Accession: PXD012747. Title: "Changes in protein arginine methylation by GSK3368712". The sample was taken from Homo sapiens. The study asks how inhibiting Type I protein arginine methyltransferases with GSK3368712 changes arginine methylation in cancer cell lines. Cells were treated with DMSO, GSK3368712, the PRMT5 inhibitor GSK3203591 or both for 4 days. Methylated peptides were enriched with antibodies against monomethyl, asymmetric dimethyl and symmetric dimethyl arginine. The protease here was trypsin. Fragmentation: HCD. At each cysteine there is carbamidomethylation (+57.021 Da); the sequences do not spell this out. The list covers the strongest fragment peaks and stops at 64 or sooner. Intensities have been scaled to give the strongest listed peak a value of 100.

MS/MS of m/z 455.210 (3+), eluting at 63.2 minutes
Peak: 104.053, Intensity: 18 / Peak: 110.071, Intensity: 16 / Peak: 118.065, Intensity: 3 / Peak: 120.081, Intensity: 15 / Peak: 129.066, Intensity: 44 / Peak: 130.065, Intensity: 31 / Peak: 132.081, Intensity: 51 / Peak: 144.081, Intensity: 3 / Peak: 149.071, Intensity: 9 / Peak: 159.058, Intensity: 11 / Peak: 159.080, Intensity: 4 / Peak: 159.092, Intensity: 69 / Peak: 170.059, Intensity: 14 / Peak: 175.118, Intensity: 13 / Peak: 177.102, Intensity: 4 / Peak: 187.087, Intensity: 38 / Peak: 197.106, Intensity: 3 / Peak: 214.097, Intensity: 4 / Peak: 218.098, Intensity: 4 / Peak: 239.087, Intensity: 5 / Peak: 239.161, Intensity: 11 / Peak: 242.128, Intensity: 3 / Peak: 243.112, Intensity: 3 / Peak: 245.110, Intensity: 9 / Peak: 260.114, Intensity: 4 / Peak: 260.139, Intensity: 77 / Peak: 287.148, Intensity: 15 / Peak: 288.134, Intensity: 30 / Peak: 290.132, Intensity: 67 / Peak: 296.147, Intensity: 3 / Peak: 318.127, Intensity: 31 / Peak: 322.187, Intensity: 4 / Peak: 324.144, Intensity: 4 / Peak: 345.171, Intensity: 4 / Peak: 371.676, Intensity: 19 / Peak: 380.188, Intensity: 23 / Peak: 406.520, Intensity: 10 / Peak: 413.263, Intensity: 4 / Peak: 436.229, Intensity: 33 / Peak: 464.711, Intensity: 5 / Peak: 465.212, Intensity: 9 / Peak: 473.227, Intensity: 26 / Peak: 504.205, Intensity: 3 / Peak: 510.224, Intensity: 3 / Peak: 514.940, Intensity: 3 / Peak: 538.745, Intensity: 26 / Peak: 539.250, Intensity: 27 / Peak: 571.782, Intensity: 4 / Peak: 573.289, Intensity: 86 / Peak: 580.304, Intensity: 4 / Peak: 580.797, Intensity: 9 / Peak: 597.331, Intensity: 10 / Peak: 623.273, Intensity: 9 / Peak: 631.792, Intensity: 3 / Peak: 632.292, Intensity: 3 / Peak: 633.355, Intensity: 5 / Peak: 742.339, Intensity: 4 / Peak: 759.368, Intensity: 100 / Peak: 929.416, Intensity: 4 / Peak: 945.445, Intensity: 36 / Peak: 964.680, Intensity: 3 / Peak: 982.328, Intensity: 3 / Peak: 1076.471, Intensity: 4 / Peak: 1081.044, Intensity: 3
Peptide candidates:
1. TWMWWHNFR 0.99
PTMs: none
Chemical formula: C67H82N18O12S
Monoisotopic mass: 1362.6080 Da
Intensity explained: 70%
Cleavages seen: 8 of 8
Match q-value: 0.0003
Neutral mass: 1362.608 Da
Fragment matches:
Peak: 104.053, Intensity: 18 <Imm-M> / Peak: 110.071, Intensity: 16 <Imm-H> / Peak: 118.065, Intensity: 3 <?> / Peak: 120.081, Intensity: 15 <Imm-F> / Peak: 129.066, Intensity: 44 <?> / Peak: 130.065, Intensity: 31 <?> / Peak: 132.081, Intensity: 51 <?> / Peak: 144.081, Intensity: 3 <?> / Peak: 149.071, Intensity: 9 <?> / Peak: 159.058, Intensity: 11 <?> / Peak: 159.080, Intensity: 4 <?> / Peak: 159.092, Intensity: 69 <Imm-W> / Peak: 170.059, Intensity: 14 <?> / Peak: 175.118, Intensity: 13 <y1> / Peak: 177.102, Intensity: 4 <?> / Peak: 187.087, Intensity: 38 <?> / Peak: 197.106, Intensity: 3 <?> / Peak: 214.097, Intensity: 4 <?> / Peak: 218.098, Intensity: 4 <?> / Peak: 239.087, Intensity: 5 <?> / Peak: 239.161, Intensity: 11 <?> / Peak: 242.128, Intensity: 3 <?> / Peak: 243.112, Intensity: 3 <?> / Peak: 245.110, Intensity: 9 <?> / Peak: 260.114, Intensity: 4 <?> / Peak: 260.139, Intensity: 77 <a2> / Peak: 287.148, Intensity: 15 <y4++> / Peak: 288.134, Intensity: 30 <b2> / Peak: 290.132, Intensity: 67 <int(WM-CO)> / Peak: 296.147, Intensity: 3 <int(WH-CO)> / Peak: 318.127, Intensity: 31 <int(WM)> / Peak: 322.187, Intensity: 4 <y2> / Peak: 324.144, Intensity: 4 <int(WH)> / Peak: 345.171, Intensity: 4 <?> / Peak: 371.676, Intensity: 19 <y5-NH3++> / Peak: 380.188, Intensity: 23 <y5++> / Peak: 406.520, Intensity: 10 <?> / Peak: 413.263, Intensity: 4 <?> / Peak: 436.229, Intensity: 33 <y3> / Peak: 464.711, Intensity: 5 <y6-NH3++> / Peak: 465.212, Intensity: 9 <?> / Peak: 473.227, Intensity: 26 <y6++> / Peak: 504.205, Intensity: 3 <int(WMW)> / Peak: 510.224, Intensity: 3 <int(WWH)> / Peak: 514.940, Intensity: 3 <?> / Peak: 538.745, Intensity: 26 <y7++> / Peak: 539.250, Intensity: 27 <y7++ isotope> / Peak: 571.782, Intensity: 4 <?> / Peak: 573.289, Intensity: 86 <y4> / Peak: 580.304, Intensity: 4 <?> / Peak: 580.797, Intensity: 9 <?> / Peak: 597.331, Intensity: 10 <?> / Peak: 623.273, Intensity: 9 <y8-NH3++> / Peak: 631.792, Intensity: 3 <y8++> / Peak: 632.292, Intensity: 3 <y8++ isotope> / Peak: 633.355, Intensity: 5 <?> / Peak: 742.339, Intensity: 4 <y5-NH3> / Peak: 759.368, Intensity: 100 <y5> / Peak: 929.416, Intensity: 4 <?> / Peak: 945.445, Intensity: 36 <y6> / Peak: 964.680, Intensity: 3 <?> / Peak: 982.328, Intensity: 3 <?> / Peak: 1076.471, Intensity: 4 <?> / Peak: 1081.044, Intensity: 3 <?>